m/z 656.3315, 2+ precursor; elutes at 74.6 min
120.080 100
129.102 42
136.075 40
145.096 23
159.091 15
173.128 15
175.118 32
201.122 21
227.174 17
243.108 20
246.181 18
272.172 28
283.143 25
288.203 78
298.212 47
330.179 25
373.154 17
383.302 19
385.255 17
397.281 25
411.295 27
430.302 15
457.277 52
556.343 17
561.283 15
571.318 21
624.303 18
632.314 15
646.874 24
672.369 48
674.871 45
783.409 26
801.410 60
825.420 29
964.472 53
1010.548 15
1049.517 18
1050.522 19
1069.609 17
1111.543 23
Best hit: LSFYETGEIPR
How sure: 0.99
Modified residues: none; Molecular formula: C60H90N14O19; Theoretical neutral mass: 1310.6507 Da; Error: -1.7 ppm; Explained intensity: 41%; Cleavages seen: 8 of 10; Protein match: Nucleolar protein 56 (NOP56, O00567); Taxon: Homo sapiens; Observed mass: 1310.648 Da; Residues the ladder does not order: L1-S2, G7-E8
Identified fragments: {"immonium F": 120.08, "y(7)": 801.41, "y(8)": 964.47, "y(6)": 672.37, "immonium Y": 136.08, "y(1)": 175.12, "y(2)": 272.17, "b(3)-H2O": 330.18, "y(9)": 1111.54, "y(5)": 571.32, "b(2)": 201.12, "y(3)": 385.26, "a(2)": 173.13}

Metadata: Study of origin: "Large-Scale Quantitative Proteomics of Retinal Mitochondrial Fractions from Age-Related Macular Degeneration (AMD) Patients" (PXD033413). The sample material stems from Homo sapiens. Experimental condition: material: retinal pigment epithelium, organelle-enriched fraction; clinical group: early AMD (Minnesota Grading System stage 2). Digestion protease: trypsin. Spectrometer: Orbitrap Fusion Lumos.